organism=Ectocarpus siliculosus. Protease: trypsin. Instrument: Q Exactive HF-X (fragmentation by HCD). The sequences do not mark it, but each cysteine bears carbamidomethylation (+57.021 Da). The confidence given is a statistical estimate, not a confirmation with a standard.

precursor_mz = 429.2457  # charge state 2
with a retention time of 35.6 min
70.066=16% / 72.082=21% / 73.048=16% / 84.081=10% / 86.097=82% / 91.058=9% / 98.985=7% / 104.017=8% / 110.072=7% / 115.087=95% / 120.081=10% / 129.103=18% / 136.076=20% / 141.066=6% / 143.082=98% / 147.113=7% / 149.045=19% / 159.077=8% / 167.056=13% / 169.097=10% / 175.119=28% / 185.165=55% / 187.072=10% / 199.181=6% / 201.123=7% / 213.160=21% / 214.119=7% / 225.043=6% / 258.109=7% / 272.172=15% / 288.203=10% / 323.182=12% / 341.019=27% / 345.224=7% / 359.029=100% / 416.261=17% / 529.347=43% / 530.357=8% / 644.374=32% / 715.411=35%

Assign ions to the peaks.
y1 +R	175.119
y2 +L	288.203
y3 +Q	416.261
y4 +L	529.347
y5 +D	644.374
y6 +A	715.411
b2 +AA	143.082
b3 +A	214.119
a2	115.087
internal AD-CO	159.077
internal AD	187.072
internal AAD	258.109
imm L/I	86.097

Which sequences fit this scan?
AAADLQLR
Est. probability: 0.99

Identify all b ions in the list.
b2 and b3.

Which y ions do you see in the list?
y1, y2, y3, y4, y5 and y6.